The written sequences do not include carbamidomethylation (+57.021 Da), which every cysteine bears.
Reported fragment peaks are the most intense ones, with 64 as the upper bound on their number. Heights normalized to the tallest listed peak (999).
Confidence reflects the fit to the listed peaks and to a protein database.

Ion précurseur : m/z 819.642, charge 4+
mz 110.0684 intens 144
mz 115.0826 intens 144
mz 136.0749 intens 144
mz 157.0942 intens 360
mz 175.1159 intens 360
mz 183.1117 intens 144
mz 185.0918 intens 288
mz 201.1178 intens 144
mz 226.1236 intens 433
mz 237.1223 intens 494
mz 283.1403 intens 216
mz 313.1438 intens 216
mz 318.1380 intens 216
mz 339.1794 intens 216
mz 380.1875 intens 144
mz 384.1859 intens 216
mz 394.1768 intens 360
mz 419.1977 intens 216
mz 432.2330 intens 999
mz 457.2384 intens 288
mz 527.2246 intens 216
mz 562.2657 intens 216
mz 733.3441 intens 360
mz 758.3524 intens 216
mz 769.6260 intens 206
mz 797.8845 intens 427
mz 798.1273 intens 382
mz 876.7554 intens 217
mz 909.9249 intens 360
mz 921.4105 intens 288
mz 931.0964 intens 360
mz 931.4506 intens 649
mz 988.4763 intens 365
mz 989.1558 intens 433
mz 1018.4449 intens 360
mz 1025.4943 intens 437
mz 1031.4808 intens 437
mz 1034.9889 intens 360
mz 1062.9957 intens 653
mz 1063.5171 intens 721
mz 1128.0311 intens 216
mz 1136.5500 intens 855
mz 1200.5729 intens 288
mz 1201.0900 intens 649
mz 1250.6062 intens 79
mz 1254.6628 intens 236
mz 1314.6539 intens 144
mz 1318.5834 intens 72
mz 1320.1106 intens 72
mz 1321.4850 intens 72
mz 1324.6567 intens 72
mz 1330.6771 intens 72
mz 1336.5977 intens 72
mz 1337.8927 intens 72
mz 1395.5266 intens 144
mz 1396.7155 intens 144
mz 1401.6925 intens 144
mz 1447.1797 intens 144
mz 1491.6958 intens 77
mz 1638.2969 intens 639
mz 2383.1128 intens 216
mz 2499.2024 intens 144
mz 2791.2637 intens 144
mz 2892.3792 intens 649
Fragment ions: 175.1159 y1; 432.2330 y3; 733.3441 y5; 921.4105 y7; 1062.9957 y17 2+; 1136.5500 y18 2+; 1200.5729 y19 2+; 2499.2024 y20; 1314.6539 y21 2+; 876.7554 y21 3+; 2791.2637 y22; 931.0964 y22 3+; 2892.3792 y23; 988.4763 y24 3+; 1063.5171 y26 3+; 797.8845 y26 4+; 185.0918 b2; 384.1859 b4; 1018.4449 y8-NH3; 1318.5834 y10-NH3; 758.3524 y12-H2O 2+; 1025.4943 y16-H2O 2+; 1128.0311 y18-NH3 2+; 2383.1128 y19-NH3; 157.0942 a2; 110.0684 immonium H; 136.0749 immonium Y
Likeliest peptide: SPQATYEVQFGHLQRPTHYNTSWDWAR
Assignment confidence: near certain, 99%
PTMs: none
Formula: C148H207N43O43
Theoretical neutral mass: 3274.5333 Da
Share of listed intensity explained: 51%
Precursor neutral mass: 3274.539 Da
Residues the ladder does not order: G11-N20, T21-S22, W23-D24, W25-A26

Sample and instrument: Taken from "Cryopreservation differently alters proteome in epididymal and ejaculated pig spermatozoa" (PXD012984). Sample organism: Sus scrofa domesticus. Experimental condition: material: spermatozoa. The protein sample was treated with trypsin for digestion. Instrument used: TripleTOF 5600.